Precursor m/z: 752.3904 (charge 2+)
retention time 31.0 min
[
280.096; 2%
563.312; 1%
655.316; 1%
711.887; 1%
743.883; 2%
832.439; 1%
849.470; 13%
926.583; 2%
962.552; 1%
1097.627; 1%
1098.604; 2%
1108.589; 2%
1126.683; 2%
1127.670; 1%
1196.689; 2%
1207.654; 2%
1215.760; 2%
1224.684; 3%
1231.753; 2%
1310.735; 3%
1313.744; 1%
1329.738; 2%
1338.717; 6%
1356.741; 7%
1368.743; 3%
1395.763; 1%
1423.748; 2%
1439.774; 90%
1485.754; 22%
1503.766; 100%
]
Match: LPRRPNDIYVNM(+15.99)
Confidence: 0.90
Formula: C65H106N20O19S | Intensity explained: 50% | Backbone bonds with an ion: 5 of 11 | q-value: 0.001 | Measured neutral mass: 1502.766 Da | Order taken from the database: L1-D7
Explained peaks: 280.096 = y2 | 563.312 = b9++ | 655.316 = y5 | 743.883 = precursor-NH3++ | 832.439 = b7-NH3 | 849.470 = b7 | 962.552 = b8 | 1108.589 = b9-NH3 | 1196.689 = a10 | 1207.654 = b10-NH3 | 1224.684 = b10 | 1310.735 = a11 | 1338.717 = b11 | 1503.766 = precursor

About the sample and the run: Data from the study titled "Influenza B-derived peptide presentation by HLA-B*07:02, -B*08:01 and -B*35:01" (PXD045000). Organism(s): Homo sapiens. The sample: strain: C1R.B*07:02; material: B-lymphoblastoid cells; genotype: transfected with HLA-B*07:02; treatment: uninfected; extract: HLA class I peptides immunopurified with W6/32 antibody; fraction: pool 7. Note that the peptides were measured with no protease digestion. MS instrument: Q Exactive.